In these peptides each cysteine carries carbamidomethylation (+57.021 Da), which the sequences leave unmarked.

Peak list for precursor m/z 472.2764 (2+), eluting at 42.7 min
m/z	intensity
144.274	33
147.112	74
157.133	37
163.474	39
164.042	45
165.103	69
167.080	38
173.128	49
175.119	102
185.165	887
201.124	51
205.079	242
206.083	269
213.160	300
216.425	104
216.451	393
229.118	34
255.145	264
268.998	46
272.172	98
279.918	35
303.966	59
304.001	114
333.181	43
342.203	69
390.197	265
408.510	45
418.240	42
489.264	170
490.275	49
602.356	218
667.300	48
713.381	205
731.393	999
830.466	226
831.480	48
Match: LVELVGGEK
Estimated probability: 99%
Competing matches: none
Mods: none | Elemental formula: C42H74N10O14 | Error: -0.4 ppm | Matched intensity: 61% | Source protein: Solute carrier family 7 member 3a (slc7a3a, F1R9X0) | Position in protein: 444-452 | Organism: Danio rerio | Measured neutral mass: 942.538 Da | Order not fixed by the main ion series: G7-E8
Peak annotations:
mz,ion
147.112,y1
185.165,a2
201.124,int. VE-CO
213.160,b2
229.118,int. VE
333.181,y3
342.203,b3
390.197,y4
489.264,y5
602.356,y6
713.381,y7-H2O
731.393,y7
830.466,y8

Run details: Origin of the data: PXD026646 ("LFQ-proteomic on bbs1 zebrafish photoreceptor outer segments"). The analysed material came from Danio rerio. Sample details: material: photoreceptor outer segments (retina); genotype: bbs1 knockout; time: adult, 5 months; extract: sucrose gradient enriched outer segments. The digesting enzyme was trypsin. MS2 spectra: HCD, acquired on Q Exactive HF.